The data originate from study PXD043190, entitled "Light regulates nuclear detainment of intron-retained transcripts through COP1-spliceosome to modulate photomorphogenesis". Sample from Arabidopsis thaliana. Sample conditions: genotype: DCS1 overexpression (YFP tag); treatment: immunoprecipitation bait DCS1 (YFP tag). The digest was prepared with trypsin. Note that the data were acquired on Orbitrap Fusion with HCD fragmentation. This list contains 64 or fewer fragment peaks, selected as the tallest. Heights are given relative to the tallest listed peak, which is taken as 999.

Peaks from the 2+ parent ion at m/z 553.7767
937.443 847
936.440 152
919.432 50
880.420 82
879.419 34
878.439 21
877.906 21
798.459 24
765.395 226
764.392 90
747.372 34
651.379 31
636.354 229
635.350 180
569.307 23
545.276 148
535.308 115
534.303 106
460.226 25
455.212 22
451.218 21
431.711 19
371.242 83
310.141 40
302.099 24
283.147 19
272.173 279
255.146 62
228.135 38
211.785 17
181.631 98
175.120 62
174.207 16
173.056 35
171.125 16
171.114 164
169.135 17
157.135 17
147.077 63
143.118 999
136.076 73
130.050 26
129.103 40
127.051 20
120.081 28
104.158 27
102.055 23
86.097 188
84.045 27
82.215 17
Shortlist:
  GIGDETYVPR 0.99
Modifications: none
Elemental formula: C48H75N13O17
Precursor mass error: -1.4 ppm
Matched intensity: 54%
Bonds covered: 8 of 9
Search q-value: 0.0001
Order not fixed by the main ion series: G1-I2
Marked peaks:
mz,ion
84.045,imm. E-H2O
86.097,imm. L/I
102.055,imm. E
136.076,imm. Y
143.118,a2+
171.114,b2+
173.056,int. GD
175.120,y1+
228.135,b3+
255.146,y2-NH3+
272.173,y2+
302.099,int. GDE
371.242,y3+
534.303,y4+
635.350,y5+
747.372,y6-NH3+
764.392,y6+
879.419,y7+
919.432,y8-NH3+
936.440,y8+